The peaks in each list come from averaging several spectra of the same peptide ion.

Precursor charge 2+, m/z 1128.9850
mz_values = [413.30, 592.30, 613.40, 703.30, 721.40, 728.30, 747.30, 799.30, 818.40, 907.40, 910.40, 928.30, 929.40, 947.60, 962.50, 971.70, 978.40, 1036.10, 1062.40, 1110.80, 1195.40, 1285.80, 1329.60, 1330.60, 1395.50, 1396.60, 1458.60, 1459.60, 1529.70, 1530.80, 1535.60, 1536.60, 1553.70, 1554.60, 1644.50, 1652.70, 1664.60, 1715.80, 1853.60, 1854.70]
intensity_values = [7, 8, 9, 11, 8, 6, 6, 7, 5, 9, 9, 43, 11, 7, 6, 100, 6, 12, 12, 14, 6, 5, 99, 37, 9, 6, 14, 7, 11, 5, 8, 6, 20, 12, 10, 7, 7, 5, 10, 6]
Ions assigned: 747.30 -> y6+, 818.40 -> y7+, 1062.40 -> y9+, 1329.60 -> y12+, 1458.60 -> y13+, 1529.70 -> y14+, 1644.50 -> y15+, 1715.80 -> y16+, 971.70 -> y18++, 1036.10 -> y19++, 413.30 -> b4+, 613.40 -> b6+, 728.30 -> b7+, 799.30 -> b8+, 928.30 -> b9+, 1195.40 -> b12+, 1853.60 -> b18+, 962.50 -> y18-H2O++, 910.40 -> b9-H2O+, 1330.60 -> y12+ M+1, 1459.60 -> y13+ M+1, 1530.80 -> y14+ M+1, 1854.70 -> b18+ M+1
Top candidate: DAEPEADAEPVADEADEVEQK
Match confidence: 99%
PTMs: none | Calculated mass: 2255.9554 Da | Share of listed intensity explained: 74% | Source protein: Prepronociceptin (Pnoc, Q62923) | Residues: 109-129 | Organism: Rattus norvegicus

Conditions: Sample source (organism): Rattus norvegicus. Ions fragmented via CID. The fragment scans are low resolution (about ±0.5 m/z).